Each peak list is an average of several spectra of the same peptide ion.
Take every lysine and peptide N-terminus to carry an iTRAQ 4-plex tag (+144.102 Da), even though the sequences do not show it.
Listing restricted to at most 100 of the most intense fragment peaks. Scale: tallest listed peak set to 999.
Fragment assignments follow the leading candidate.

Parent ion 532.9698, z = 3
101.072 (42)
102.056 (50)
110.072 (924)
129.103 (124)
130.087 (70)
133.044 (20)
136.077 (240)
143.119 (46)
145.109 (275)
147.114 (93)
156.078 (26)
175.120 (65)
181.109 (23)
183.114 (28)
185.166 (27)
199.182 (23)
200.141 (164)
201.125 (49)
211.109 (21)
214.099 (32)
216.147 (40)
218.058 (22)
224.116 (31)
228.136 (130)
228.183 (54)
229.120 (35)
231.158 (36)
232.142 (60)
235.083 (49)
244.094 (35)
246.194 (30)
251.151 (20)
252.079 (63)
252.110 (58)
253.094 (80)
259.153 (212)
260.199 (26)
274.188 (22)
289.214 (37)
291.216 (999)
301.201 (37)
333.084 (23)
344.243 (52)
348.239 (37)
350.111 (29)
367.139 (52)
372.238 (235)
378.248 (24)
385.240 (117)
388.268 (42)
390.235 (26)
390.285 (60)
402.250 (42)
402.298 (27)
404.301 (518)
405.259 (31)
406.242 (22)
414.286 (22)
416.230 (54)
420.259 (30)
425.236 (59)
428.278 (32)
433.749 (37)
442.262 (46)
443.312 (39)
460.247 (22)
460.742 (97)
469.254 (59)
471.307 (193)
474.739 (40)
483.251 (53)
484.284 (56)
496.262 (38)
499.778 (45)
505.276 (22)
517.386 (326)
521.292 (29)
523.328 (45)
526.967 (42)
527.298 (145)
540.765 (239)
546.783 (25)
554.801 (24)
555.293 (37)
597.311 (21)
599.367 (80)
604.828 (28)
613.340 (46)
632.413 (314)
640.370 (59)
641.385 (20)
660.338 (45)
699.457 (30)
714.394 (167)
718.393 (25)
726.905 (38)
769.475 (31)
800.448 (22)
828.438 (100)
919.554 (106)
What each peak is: Q immonium 101.072, H immonium 110.072, cleaved tag 145.109, int VQ-CO 200.141, int DI-CO 201.125, int NH-CO 224.116, int VQ 228.136, int DI 229.120, a1 231.158, int QD 244.094, int NH 252.110, int HD 253.094, b1 259.153, y1-NH3 274.188, y1 291.216, a2 344.243, int DNH 367.139, b2 372.238, y5++ 385.240, y2 404.301, y6-NH3++ 433.749, y6++ 442.262, a3 443.312, b3 471.307, b7-NH3++ 474.739, b7++ 483.251, y7++ 499.778, y3 517.386, precursor-H2O+++ 526.967, precursor-NH3+++ 527.298, b8++ 540.765, y8-H2O++ 554.801, y8-NH3++ 555.293, b9++ 597.311, b4 599.367, y9-NH3++ 604.828, y9++ 613.340, y4 632.413, b5 714.394, y5 769.475, a6 800.448, b6 828.438
Possible identities:
1) NIVQDNHDIIK	99%
Theoretical neutral mass: 1595.8875 Da; Intensity explained: 70%

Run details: Species of origin: Plasmodium falciparum. Dissociation method: HCD.